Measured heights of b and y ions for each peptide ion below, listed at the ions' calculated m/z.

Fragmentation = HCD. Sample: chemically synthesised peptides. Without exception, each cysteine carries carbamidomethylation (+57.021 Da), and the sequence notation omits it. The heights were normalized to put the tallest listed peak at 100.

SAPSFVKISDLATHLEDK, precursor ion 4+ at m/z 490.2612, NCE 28
147.113 9 y1
159.076 31 b2
262.140 14 y2
321.166 5 y5^2+
371.690 6 y6^2+
391.182 3 y3
407.209 4 y7^2+
414.551 2 y11^3+
457.249 2 y12^3+
463.751 13 y8^2+
490.272 17 y13^3+
504.266 10 y4
521.264 5 y9^2+
539.294 11 y14^3+
564.780 16 y10^2+
568.305 27 y15^3+
600.656 100 y16^3+
621.322 10 y11^2+
624.335 2 y17^3+
641.325 9 y5
685.370 11 y12^2+
734.904 7 y13^2+
742.373 12 y6
808.438 10 y14^2+
813.410 9 y7
851.954 14 y15^2+
926.494 3 y8
1041.521 2 y9
1128.553 5 y10
1241.637 3 y11

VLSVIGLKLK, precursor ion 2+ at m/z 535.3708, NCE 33
147.113 9 y1
213.160 37 b2
260.197 6 y2
300.192 18 b3
336.244 3 y6^2+
385.779 3 y7^2+
388.292 12 y3
399.260 4 b4
429.295 9 y8^2+
485.837 9 y9^2+
501.376 5 y4
558.397 40 y5
671.481 48 y6
770.550 17 y7
857.582 100 y8
923.629 1 b9
970.666 12 y9

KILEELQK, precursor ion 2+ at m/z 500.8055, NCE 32
147.113 15 y1
242.186 7 b2
259.153 1 y4^2+
275.171 13 y2
355.270 3 b3
388.255 13 y3
484.313 2 b4
517.298 14 y4
613.356 9 b5
646.341 20 y5
726.440 11 b6
759.425 100 y6
854.498 6 b7
872.509 47 y7

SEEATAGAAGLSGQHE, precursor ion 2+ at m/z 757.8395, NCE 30
148.060 11 y1
217.082 51 b2
285.119 26 y2
346.124 43 b3
417.162 17 b4
470.199 16 y4
499.239 14 y11^2+
518.209 8 b5
557.231 29 y5
589.246 10 b6
670.315 9 y6
727.337 45 y7
798.374 45 y8
869.411 16 y9
926.433 100 y10
997.470 53 y11
1098.517 42 y12
1169.555 11 y13

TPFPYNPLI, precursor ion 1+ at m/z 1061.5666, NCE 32
199.108 45 b2
245.186 20 y2
342.239 95 y3
346.176 100 b3
443.229 47 b4
456.282 45 y4
606.292 37 b5
716.398 70 y6
720.335 66 b6
817.388 16 b7
863.466 21 y7
930.472 14 b8
960.519 10 y8

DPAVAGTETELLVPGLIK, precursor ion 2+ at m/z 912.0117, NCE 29
147.113 2 y1
213.087 14 b2
260.197 4 y2
284.124 84 b3
373.281 1 y3
383.193 42 b4
430.302 2 y4
454.230 30 b5
511.251 9 b6
527.355 100 y5
612.299 7 b7
626.424 16 y6
739.508 7 y7
741.341 3 b8
842.389 2 b9
852.592 6 y8
854.498 1 y17^2+
971.432 3 b10
981.634 4 y9
1082.682 9 y10
1084.516 5 b11
1197.600 4 b12
1211.725 6 y11
1296.668 3 b13
1312.772 5 y12
1369.794 12 y13
1440.831 10 y14

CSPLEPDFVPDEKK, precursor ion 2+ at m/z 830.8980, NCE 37
147.113 6 y1
248.070 13 b2
275.208 10 y2
345.123 11 b3
404.250 10 y3
458.207 11 b4
519.277 2 y4
587.249 3 b5
616.330 100 y5
707.367 2 y12^2+
715.398 11 y6
862.467 15 y7
977.494 5 y8
1074.547 58 y9
1203.589 6 y10
1413.726 6 y12

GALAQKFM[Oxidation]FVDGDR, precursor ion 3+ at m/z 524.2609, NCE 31
129.066 19 b2
175.119 35 y1
242.150 42 b3
313.187 13 b4
347.167 51 y3
428.187 3 y7^2+
432.226 3 b8^2+
441.246 2 b5
462.194 63 y4
501.721 3 y8^2+
561.263 34 y5
565.769 56 y9^2+
629.798 31 y10^2+
665.316 100 y11^2+
708.331 45 y6
716.409 2 b7
721.858 35 y12^2+
855.367 18 y7
863.444 3 b8
1002.435 42 y8
1010.513 3 b9
1130.530 16 y9

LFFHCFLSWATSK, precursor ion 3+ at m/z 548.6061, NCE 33
147.113 27 y1
234.145 34 y2
261.160 19 b2
335.193 43 y3
406.230 61 y4
545.287 6 b4
592.309 37 y5
618.795 47 y10^2+
679.341 100 y6
692.329 26 y11^2+
705.318 24 b5
765.864 24 y12^2+
792.425 25 y7
852.386 46 b6
939.493 21 y8
965.470 12 b7
1052.502 4 b8
1099.524 39 y9